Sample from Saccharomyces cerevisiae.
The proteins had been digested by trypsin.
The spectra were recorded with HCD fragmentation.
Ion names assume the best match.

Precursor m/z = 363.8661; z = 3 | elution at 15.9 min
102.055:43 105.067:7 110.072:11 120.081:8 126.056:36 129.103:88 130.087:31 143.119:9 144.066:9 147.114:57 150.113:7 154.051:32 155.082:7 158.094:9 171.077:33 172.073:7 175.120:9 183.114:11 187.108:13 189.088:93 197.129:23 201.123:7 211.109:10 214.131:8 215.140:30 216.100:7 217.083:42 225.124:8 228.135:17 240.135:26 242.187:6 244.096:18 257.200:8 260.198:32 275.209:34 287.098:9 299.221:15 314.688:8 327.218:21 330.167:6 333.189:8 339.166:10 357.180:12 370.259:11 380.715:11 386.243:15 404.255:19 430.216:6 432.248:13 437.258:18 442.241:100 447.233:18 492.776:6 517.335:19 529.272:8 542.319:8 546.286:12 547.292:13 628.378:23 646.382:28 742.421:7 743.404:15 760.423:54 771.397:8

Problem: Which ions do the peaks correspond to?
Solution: Imm-E (102.055) | y1-H2O+ (129.103) | y1-NH3+ (130.087) | y1+ (147.114) | a2+ (189.088) | b2+ (217.083) | y2-H2O+ (257.200) | y2+ (275.209) | y5-H2O++ (314.688) | b3+ (330.167) | ELN-H2O internal (339.166) | ELN internal (357.180) | y6++ (380.715) | y3-H2O+ (386.243) | y3+ (404.255) | y7++ (437.258) | y8-H2O++ (492.776) | y4+ (517.335) | y5+ (646.382) | y6-NH3+ (743.404) | y6+ (760.423)

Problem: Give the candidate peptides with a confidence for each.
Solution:
1) SELNELEKK - high

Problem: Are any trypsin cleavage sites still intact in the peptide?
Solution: Cleavage was missed after K8, for a total of 1.